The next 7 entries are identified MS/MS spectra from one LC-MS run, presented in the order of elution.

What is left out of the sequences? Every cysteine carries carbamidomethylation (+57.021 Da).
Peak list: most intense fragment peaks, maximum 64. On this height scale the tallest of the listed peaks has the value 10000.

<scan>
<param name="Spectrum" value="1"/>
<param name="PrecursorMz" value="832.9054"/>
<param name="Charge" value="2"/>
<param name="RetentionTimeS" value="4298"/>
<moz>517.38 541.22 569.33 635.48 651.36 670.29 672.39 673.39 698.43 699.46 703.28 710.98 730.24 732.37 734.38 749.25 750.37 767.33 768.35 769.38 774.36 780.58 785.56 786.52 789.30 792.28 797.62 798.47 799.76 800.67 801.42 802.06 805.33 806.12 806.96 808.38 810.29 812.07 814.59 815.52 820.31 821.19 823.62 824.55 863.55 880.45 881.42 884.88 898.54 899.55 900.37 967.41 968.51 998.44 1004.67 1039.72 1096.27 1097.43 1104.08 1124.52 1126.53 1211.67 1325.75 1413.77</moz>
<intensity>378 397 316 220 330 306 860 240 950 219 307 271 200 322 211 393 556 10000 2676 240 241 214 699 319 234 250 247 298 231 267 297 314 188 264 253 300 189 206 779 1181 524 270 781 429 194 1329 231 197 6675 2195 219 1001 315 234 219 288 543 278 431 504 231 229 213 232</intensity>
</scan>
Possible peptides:
#1 LLKDVESLPESNSSM[+15.9949] 99%
Modified residues: oxidation on M15; Bonds covered: 8 of 14; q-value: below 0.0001
Peak labels: y5 541.22 | b5 569.33 | y6 670.29 | b6 698.43 | b6 iso1 699.46 | y7-H2O 749.25 | y7 767.33 | y7 iso1 768.35 | b7 785.56 | b7 iso1 786.52 | y8 880.45 | b8 898.54 | b8 iso1 899.55 | y9 967.41 | y9 iso1 968.51 | b11 1211.67 | b12 1325.75

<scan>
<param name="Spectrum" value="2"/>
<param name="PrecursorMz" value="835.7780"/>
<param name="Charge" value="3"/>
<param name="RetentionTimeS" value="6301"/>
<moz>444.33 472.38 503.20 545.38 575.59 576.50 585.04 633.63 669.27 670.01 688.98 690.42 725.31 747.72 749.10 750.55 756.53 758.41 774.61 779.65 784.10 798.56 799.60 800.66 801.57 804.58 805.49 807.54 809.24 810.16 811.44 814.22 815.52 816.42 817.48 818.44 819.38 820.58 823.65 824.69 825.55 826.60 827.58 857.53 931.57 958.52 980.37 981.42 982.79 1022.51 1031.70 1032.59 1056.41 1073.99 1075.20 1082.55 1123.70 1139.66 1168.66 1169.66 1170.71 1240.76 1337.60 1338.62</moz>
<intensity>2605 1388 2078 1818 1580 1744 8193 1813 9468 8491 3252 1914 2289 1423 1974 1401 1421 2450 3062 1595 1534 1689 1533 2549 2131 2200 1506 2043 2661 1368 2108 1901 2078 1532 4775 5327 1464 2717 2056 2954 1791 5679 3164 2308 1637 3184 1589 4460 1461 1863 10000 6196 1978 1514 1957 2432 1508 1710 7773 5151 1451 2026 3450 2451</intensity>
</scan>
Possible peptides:
#1 DPSTRPSADEPLAPLTVNVTPSLK 90%
Modified residues: none; Bonds covered: 9 of 23; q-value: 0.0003
Peak labels: y4 444.33 | y5 545.38 | y11^2 585.04 | b13^2 669.27 | y14^2 725.31 | y7 758.41 | b15^2 774.61 | y8 857.53 | b18^2 931.57 | y9 958.52 | b19^2 981.42 | b20-H2O^2 1022.51 | b20^2 1031.70 | b10 1056.41 | b22^2 1123.70 | y11 1168.66 | y11 iso1 1169.66 | b13 1337.60 | b13 iso1 1338.62

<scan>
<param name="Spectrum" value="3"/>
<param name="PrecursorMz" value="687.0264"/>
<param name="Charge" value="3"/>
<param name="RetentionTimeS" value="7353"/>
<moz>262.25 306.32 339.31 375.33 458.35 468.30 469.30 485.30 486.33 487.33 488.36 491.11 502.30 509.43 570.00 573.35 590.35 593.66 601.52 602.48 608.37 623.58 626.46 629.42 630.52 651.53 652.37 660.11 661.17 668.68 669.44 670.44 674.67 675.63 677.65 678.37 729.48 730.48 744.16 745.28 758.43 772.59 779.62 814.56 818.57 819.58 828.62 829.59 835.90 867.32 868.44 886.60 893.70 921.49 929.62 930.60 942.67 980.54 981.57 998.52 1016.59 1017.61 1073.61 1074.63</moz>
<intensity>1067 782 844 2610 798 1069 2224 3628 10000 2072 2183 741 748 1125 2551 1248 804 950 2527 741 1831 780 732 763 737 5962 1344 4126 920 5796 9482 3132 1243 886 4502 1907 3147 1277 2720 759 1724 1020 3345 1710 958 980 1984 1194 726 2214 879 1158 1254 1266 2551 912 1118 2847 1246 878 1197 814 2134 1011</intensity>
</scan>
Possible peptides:
#1 DCIIAGQYPVQGAGIDLIR 99%
Modified residues: only the fixed ones; Bonds covered: 10 of 18; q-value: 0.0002
Peak labels: b4 502.30 | y11^2 570.00 | b5 573.35 | b11^2 623.58 | y5 629.42 | y12^2 651.53 | y6-NH3 669.44 | y6-NH3 iso1 670.44 | b13-H2O^2 678.37 | y14^2 744.16 | b7 758.43 | b15^2 772.59 | y15^2 779.62 | y8 814.56 | y16^2 835.90 | b17^2 886.60 | b8 921.49 | y9 942.67

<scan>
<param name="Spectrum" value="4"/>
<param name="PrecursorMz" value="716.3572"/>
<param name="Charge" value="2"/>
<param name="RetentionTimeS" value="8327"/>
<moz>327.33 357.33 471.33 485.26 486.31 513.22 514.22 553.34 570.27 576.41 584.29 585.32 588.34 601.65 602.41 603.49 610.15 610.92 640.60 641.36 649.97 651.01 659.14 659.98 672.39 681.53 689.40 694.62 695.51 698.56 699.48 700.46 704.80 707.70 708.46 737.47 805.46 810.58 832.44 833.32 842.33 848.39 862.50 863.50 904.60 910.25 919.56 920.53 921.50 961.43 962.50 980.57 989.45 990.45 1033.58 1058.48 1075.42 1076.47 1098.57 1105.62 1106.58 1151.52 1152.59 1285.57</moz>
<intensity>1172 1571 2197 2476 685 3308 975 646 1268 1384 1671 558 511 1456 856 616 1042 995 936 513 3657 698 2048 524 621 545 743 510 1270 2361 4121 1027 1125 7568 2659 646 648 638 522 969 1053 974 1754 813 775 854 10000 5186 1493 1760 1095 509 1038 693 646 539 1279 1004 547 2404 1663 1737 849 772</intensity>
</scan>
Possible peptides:
#1 DPNWGFMLNPIK 99%
Modified residues: none; Bonds covered: 8 of 11; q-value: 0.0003
Peak labels: y3 357.33 | y4 471.33 | a4 485.26 | b4 513.22 | b4 iso1 514.22 | b5 570.27 | y5 584.29 | y5 iso1 585.32 | y11^2 659.14 | a6 689.40 | precursor-H2O^2 707.70 | b7 848.39 | y7 862.50 | y7 iso1 863.50 | y8 919.56 | y8 iso1 920.53 | b8 961.43 | b8 iso1 962.50 | b9-NH3 1058.48 | b9 1075.42 | b9 iso1 1076.47 | y9 1105.62 | y9 iso1 1106.58 | b11 1285.57

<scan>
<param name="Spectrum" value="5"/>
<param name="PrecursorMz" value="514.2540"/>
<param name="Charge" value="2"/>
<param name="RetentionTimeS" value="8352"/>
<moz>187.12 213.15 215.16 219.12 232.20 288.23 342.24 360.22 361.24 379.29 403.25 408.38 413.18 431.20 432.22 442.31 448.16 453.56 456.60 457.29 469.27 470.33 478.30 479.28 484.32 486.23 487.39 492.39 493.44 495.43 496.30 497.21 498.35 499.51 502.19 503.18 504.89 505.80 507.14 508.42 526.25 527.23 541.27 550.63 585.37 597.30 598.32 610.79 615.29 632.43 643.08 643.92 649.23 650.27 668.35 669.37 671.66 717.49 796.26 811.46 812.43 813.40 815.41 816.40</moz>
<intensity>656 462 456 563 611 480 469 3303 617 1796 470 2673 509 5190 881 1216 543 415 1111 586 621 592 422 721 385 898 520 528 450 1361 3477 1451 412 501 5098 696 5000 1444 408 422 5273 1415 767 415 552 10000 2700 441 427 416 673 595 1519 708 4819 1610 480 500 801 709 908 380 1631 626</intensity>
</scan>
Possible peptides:
#1 DPFAAFFGR 99%
Modified residues: none; Bonds covered: 6 of 8; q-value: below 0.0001
Peak labels: b2 213.15 | y2-NH3 215.16 | y2 232.20 | b3 360.22 | y3 379.29 | y7^2 408.38 | b4-H2O 413.18 | b4 431.20 | b4 iso1 432.22 | b5 502.19 | b5 iso1 503.18 | precursor-H2O^2 504.89 | y4 526.25 | y4 iso1 527.23 | y5 597.30 | y5 iso1 598.32 | b6 649.23 | b6 iso1 650.27 | y6 668.35 | y6 iso1 669.37 | b7 796.26 | y7 815.41 | y7 iso1 816.40

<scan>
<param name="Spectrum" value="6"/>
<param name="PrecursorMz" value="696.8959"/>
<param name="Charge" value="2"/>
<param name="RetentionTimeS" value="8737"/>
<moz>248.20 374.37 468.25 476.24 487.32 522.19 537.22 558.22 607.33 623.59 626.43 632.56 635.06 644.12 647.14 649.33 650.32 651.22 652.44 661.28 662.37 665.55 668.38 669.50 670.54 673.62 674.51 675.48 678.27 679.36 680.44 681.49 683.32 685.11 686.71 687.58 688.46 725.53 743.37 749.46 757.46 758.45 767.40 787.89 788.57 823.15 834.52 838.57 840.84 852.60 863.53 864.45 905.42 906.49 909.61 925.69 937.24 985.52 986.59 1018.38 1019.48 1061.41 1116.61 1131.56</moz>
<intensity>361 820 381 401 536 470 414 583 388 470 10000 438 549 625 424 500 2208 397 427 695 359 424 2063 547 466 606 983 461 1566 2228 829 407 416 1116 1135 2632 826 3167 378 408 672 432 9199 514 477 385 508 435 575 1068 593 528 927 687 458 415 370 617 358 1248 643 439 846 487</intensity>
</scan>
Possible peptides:
#1 [-17.0265]-QLDQSLVPLLQR 90%
Modified residues: cyclisation to pyroglutamate on the N-terminus; Bonds covered: 4 of 11; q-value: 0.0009
Peak labels: b4 468.25 | b5-H2O 537.22 | y5 626.43 | b6-H2O 650.32 | b6 668.38 | b6 iso1 669.50 | y6 725.53 | b7-H2O 749.46 | b7 767.40 | y7 838.57 | y8 925.69

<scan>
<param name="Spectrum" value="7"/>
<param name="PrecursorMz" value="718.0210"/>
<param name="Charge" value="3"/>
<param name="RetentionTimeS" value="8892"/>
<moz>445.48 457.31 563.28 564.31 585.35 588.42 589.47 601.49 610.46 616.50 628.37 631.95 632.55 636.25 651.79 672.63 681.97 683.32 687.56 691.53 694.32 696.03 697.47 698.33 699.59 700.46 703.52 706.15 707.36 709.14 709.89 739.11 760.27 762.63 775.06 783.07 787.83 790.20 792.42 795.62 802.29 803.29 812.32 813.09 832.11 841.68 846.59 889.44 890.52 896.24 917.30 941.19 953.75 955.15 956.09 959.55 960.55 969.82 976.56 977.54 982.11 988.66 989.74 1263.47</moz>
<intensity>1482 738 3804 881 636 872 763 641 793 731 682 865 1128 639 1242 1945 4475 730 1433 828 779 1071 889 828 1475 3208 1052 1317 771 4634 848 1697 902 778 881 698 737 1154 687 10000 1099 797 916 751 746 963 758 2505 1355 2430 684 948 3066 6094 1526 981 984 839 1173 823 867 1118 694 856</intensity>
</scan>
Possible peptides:
#1 LTFPGGCLIGCSPGFMNVPK 90%
Modified residues: only the fixed ones; Bonds covered: 11 of 19; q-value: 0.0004
Peak labels: y8^2 445.48 | y4 457.31 | y5 or y11-H2O^2 588.42 | b12^2 632.55 | b14-H2O^2 700.46 | b14^2 709.14 | b15^2 783.07 | y7 792.42 | b8 846.59 | y8 889.44 | y8 iso1 890.52 | y17^2 896.24 | b18^2 955.15 | b9 959.55 | y18^2 969.82 | y9 976.56 | y9 iso1 977.54 | b12 1263.47

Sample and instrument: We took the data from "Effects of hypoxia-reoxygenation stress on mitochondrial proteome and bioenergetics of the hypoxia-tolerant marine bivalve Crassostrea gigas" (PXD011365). The sample material stems from Magallana gigas. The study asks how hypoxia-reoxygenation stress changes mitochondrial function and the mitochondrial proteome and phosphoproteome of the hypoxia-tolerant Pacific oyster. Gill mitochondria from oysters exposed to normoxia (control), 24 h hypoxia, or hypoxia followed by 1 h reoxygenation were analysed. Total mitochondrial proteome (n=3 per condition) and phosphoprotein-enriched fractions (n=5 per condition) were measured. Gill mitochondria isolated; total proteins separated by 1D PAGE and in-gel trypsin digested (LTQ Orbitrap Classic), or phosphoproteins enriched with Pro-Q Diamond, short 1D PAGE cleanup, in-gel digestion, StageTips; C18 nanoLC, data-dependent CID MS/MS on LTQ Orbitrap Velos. The sample: material: gill mitochondria; extract: phosphoprotein-enriched mitochondrial proteins. The sample was digested using trypsin. Fragmentation was carried out by CID. The fragment scans are low resolution (about ±0.5 m/z).